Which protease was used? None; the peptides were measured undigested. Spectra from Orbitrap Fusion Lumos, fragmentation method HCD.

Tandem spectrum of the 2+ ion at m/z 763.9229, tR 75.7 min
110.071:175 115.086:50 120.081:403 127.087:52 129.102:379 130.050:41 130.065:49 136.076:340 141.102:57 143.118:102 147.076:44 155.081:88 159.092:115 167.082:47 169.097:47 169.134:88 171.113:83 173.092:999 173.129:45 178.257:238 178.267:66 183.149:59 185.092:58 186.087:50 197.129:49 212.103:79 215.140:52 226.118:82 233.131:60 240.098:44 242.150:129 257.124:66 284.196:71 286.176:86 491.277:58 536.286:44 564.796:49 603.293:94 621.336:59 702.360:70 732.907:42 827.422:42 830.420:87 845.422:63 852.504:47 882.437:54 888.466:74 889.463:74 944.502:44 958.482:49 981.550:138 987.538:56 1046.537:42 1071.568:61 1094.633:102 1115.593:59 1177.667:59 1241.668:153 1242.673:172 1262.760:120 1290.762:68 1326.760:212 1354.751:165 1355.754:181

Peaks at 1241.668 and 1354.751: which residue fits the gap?
The match is leucine or isoleucine (L/I): gap 113.083, residue mass 113.084.

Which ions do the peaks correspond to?
y2 173.092, a12 1326.760, b12 isotope 1355.754, b11 isotope 1242.673, b12 1354.751, b11 1241.668, b9 981.550, a2 143.118, b10 1094.633, y2-H2O 155.081, y3 286.176, b2 171.113, y8 888.466, y8 isotope 889.463, b3 284.196, b11-CH4SO 1177.667, b11++ 621.336, y10 1115.593, b9++ 491.277, y9 987.538, b8 852.504

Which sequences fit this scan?
GIIQQVGRELM(+15.99)IPG - 0.99

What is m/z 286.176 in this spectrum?
That's y3 at m/z 286.176, in other words the last 3 residues (IPG), charge 1+.

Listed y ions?
y2, y3, y8, y9 and y10.